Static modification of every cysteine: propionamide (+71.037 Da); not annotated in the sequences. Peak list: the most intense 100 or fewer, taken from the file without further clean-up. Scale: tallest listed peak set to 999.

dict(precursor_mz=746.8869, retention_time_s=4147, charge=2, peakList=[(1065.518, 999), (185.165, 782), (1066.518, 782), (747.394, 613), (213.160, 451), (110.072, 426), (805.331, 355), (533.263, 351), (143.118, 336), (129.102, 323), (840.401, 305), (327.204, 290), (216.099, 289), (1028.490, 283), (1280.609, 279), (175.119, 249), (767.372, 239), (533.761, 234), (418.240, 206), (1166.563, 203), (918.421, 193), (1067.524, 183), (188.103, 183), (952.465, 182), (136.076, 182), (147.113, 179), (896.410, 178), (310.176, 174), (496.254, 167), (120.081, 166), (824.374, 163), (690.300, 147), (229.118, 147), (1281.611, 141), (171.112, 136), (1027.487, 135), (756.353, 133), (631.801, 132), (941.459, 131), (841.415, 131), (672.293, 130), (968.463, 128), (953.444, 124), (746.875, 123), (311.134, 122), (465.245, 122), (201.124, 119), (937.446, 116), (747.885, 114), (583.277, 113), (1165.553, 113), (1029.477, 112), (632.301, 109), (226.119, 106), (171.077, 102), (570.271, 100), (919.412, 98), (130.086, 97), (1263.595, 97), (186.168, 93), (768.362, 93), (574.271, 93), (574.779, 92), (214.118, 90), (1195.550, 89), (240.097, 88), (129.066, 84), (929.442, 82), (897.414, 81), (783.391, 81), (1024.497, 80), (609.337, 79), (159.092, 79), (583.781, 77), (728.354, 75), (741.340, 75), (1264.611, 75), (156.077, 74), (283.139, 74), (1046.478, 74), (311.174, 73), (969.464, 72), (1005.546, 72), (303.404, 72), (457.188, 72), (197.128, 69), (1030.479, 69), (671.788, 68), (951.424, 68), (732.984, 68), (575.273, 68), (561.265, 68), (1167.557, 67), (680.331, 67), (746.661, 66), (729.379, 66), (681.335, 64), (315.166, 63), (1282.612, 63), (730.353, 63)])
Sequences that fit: {"IVNTPQGCLWYK": "high"}
Monoisotopic mass: 1491.7544 Da
Intensity explained: 46%
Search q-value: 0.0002
From protein: Nardilysin (NRDC, O43847)
Precursor neutral mass: 1491.759 Da
Order taken from the database: I1-V2
What each peak is: y1-H2O = 129.102; y1-NH3 = 130.086; immonium Y = 136.076; y1 = 147.113; immonium W = 159.092; a2 = 185.165; a2 isotope = 186.168; b2 = 213.160; int. PQG = 283.139; y2 = 310.176; int. VNT = 315.166; b3 = 327.204; int. PQGC = 457.188; y3 = 496.254; y8^2+ = 533.263; y8^2+ isotope = 533.761; int. PQGCL = 570.271; y4 = 609.337; y10-H2O^2+ = 631.801; y10-H2O^2+ isotope = 632.301; int. PQGCLW = 756.353; y5 = 783.391; y6 = 840.401; y7 = 968.463; y7 isotope = 969.464; y8 = 1065.518; y8 isotope = 1066.518; y8 2nd isotope = 1067.524; y9 = 1166.563; y9 isotope = 1167.557; y10-NH3 = 1263.595; y10 = 1280.609; y10 isotope = 1281.611; y10 2nd isotope = 1282.612

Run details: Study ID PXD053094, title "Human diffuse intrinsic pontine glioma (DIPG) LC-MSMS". The specimen is from Homo sapiens. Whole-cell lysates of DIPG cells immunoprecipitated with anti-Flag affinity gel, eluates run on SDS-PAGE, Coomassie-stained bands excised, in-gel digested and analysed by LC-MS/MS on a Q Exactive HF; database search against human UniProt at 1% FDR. Conditions of this sample: material: anti-Flag immunoprecipitate from whole-cell lysate; extract: Flag affinity pull-down, SDS-PAGE gel bands. Proteolysis was carried out with trypsin. These are HCD spectra acquired on Q Exactive HF.